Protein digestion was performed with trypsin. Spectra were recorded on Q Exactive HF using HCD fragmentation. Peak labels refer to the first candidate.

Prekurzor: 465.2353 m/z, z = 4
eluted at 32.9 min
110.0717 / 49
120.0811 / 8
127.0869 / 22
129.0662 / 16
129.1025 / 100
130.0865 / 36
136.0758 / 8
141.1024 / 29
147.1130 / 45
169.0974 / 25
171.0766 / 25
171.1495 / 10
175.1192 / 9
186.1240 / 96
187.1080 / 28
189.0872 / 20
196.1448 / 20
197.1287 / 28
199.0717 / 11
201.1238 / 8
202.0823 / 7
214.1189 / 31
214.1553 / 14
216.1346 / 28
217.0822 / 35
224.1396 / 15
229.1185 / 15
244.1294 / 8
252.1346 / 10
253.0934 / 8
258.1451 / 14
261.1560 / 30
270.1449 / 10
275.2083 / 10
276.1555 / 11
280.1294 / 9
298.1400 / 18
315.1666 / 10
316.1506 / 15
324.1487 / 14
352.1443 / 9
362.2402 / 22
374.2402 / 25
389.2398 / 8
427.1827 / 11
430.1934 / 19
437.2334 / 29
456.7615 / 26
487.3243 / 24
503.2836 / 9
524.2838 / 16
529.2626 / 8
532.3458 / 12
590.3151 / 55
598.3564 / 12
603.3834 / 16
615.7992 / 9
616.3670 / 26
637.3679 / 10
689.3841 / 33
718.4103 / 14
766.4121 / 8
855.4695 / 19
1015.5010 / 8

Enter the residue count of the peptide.
17 residues long.

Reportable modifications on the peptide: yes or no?
Yes: carbamidomethylation on C9.

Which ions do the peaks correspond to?
ion	m/z
y1 +K	147.1130
y2 +K	275.2083
y3 +S	362.2402
y5 +GI	532.3458
y6 +A	603.3834
y7 +D	718.4103
y8 +H	855.4695
y9 +C[Carbamidomethyl]	1015.5010
y11++ +NT	615.7992
b2 +NV	214.1189
b3 +T	315.1666
b4 +D	430.1934
b5 +V	529.2626
y1-H2O	129.1025
y1-NH3	130.0865
b3-NH3	298.1400
a2	186.1240
internal-GIS	258.1451
internal-VTD	316.1506
imm(H)	110.0717

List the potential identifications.
NVTDVVNTC[Carbamidomethyl]HDAGISKK
Confidence in the match: 0.99

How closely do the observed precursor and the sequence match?
Calculated m/z: 465.2335; error: +3.8 ppm.